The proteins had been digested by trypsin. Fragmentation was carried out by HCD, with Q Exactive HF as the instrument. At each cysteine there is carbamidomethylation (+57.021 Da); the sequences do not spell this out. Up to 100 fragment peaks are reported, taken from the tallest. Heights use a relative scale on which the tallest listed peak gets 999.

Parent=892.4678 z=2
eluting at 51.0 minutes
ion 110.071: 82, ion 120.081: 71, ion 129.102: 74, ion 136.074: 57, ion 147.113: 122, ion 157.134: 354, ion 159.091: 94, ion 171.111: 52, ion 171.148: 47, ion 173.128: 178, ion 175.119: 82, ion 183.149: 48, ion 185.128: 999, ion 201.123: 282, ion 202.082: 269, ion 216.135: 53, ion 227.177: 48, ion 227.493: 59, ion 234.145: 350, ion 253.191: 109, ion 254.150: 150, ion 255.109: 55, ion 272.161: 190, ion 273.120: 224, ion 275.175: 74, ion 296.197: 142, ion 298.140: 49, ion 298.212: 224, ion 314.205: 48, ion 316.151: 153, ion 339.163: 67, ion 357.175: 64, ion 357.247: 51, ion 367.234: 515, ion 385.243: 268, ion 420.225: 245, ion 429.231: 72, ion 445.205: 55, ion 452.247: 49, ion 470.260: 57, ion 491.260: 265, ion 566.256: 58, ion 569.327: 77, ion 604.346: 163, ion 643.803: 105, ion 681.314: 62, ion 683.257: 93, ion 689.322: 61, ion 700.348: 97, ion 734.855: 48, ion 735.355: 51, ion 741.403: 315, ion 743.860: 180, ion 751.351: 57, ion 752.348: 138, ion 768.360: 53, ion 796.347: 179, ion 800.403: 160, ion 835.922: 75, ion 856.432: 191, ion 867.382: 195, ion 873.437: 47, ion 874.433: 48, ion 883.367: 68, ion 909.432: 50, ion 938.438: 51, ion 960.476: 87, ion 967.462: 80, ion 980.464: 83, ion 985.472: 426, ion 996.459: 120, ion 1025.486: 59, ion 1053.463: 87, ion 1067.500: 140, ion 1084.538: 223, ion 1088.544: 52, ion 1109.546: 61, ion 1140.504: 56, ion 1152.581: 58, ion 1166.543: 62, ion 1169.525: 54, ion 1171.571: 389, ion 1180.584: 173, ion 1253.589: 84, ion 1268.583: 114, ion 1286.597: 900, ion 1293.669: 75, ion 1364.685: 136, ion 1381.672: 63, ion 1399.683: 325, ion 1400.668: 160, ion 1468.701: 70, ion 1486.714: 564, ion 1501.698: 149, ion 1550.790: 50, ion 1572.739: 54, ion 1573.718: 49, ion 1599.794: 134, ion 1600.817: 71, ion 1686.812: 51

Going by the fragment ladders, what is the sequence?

Given a precursor m/z of 892.4678 and a charge of 2+, the neutral mass equals 1782.921 Da.

From a start of water plus a proton (19.018), the y ions read from the C-terminal end:
y1 147.113: +128.095 = K
y2 234.145: +87.032 = S
y3 420.225: +186.080 = W
y4 491.260: +71.035 = A
y5 604.346: +113.086 = L/I
y6 741.403: +137.057 = H
y7 856.432: +115.029 = D
y8 985.472: +129.040 = E
y9 1084.538: +99.066 = V
y10 1171.571: +87.033 = S
y11 1286.597: +115.026 = D
y12 1399.683: +113.086 = L/I
y13 1486.714: +87.031 = S
y14 1599.794: +113.080 = L/I
Intact peptide (MH+) less the final y ion: 184.13 = a gap (could be A + L/I, in either order)

Beginning at a proton (1.007), read the b ions from the N-terminus:
b2 185.128: +184.121 = a gap (could be A + L/I, in either order)
b3 298.212: +113.084 = L/I
b4 385.243: +87.031 = S
b(n) 1180.584: +795.341 = a gap, not read here
b(n) 1293.669: +113.085 = L/I
b(n) 1550.790: +257.121 = a gap (could be A + W, or E + K, or E + Q, in either order)
MH+ less water exceeds the last b ion by 215.13, corresponding to a gap (could be K + S, in either order)

So far the sequence reads (184.121 Da)LSLDSVEDHLAWSK, with masses in place of the unread parts. Leu and Ile weigh the same, so both are written L.

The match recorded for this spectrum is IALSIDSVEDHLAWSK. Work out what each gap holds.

184.121 Da is IA, whose residues add up to 184.121.
The whole peptide comes to 1782.915 Da, against 1782.921 measured.

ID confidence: 99%
Explained peaks: 147.113 (y1); 234.145 (y2); 420.225 (y3); 491.260 (y4); 604.346 (y5); 741.403 (y6); 856.432 (y7); 985.472 (y8); 1084.538 (y9); 1171.571 (y10); 1286.597 (y11); 643.803 (y11 2+); 1399.683 (y12); 700.348 (y12 2+); 1486.714 (y13); 743.860 (y13 2+); 1599.794 (y14); 800.403 (y14 2+); 835.922 (y15 2+); 185.128 (b2); 298.212 (b3); 385.243 (b4); 1180.584 (b11); 1293.669 (b12); 1550.790 (b14); 129.102 (y1-H2O); 216.135 (y2-H2O); 967.462 (y8-H2O); 1268.583 (y11-H2O); 1381.672 (y12-H2O); 1468.701 (y13-H2O); 734.855 (y13-H2O 2+); 735.355 (y13-NH3 2+); 367.234 (b4-H2O); 157.134 (a2); 357.247 (a4); 1152.581 (a11); 173.128 (LS-CO internal); 201.123 (LS internal); 254.150 (ALS-H2O internal); 272.161 (ALS internal); 296.197 (LSI-H2O internal); 298.140 (SID-H2O internal); 314.205 (LSI internal); 316.151 (SID internal); 429.231 (LSID internal); 110.071 (immonium H); 159.091 (immonium W)